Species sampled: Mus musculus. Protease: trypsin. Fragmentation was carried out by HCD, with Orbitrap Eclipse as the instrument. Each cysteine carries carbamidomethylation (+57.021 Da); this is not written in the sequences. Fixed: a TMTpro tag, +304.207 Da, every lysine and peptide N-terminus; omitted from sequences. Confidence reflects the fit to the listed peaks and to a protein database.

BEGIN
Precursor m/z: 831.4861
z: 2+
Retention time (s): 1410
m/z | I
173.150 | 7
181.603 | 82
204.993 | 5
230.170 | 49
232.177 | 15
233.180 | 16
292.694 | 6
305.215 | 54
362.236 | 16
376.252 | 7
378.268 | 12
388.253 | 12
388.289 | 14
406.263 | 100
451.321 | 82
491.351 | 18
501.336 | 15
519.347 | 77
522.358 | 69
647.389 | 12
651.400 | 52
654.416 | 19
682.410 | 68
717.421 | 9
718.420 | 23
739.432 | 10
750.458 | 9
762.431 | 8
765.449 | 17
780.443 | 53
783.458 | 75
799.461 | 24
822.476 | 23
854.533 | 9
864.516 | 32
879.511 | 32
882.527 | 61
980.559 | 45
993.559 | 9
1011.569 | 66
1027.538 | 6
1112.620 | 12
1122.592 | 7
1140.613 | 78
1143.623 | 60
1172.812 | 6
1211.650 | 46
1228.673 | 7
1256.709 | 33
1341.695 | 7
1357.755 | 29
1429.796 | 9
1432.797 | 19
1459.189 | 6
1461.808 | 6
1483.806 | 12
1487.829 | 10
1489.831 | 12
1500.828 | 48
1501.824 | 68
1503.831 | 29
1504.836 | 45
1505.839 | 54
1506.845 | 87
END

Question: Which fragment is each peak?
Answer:
305.215,tag ion
378.268,a1
406.263,b1
451.321,y1
491.351,a2
501.336,b2-H2O
519.347,b2
522.358,y2
651.400,y3
654.416,a3
682.410,b3
762.431,y4-H2O
765.449,b4-H2O
780.443,y4
783.458,b4
822.476,prec-H2O^2+
854.533,a5
864.516,b5-H2O
879.511,y5
882.527,b5
980.559,y6
993.559,b6-H2O
1011.569,b6
1112.620,a7
1122.592,b7-H2O
1140.613,b7
1143.623,y7
1211.650,b8
1256.709,y8

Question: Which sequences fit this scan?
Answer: TIYTVEEAK (firm)

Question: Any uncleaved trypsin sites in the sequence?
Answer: No, none.

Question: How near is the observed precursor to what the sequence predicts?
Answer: The expected m/z is 831.4839, making the error +2.6 ppm.

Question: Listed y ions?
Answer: y1, y2, y3, y4, y5, y6, y7 and y8.

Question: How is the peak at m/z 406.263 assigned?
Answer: m/z 406.263 is identified as b1, representing the first residue (T), charge 1+.